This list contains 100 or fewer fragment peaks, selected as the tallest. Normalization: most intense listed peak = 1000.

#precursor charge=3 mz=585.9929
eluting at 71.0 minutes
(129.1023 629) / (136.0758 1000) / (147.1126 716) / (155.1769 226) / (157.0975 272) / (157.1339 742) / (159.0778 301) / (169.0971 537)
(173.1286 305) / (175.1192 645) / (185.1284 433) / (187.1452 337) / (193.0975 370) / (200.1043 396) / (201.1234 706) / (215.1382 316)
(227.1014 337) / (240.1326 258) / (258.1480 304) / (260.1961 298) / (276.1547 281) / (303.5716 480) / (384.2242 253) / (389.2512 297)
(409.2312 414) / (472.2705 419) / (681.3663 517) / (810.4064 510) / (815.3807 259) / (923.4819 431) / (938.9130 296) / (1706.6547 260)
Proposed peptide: AIAQLPAPALEYETLR (good, 90%)
Formula: C80H130N20O24; Calculated mass: 1754.9567 Da; Explained intensity: 34%; Backbone bonds with an ion: 6 of 15; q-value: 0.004; From protein: Dystonin (DST, A0AAA9SCC2); Residues: 6041-6056; Order not fixed by the main ion series: A1-I2, A3-Q4, L5-A9, E11-E13, T14-L15
Ion assignments: {"imm. Y": 136.08, "a2": 157.13, "y1": 175.12, "b2": 185.13, "int(APA)": 240.13, "b4": 384.22, "y3": 389.25, "y6": 810.41, "y7": 923.48}

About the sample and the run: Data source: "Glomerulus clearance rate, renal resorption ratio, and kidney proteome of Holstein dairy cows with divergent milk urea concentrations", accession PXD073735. This one is from Bos taurus. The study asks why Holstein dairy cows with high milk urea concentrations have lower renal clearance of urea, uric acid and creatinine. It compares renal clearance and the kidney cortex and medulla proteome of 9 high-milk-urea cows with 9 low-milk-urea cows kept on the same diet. Peptides were produced with trypsin as the protease. Spectra from Q Exactive HF.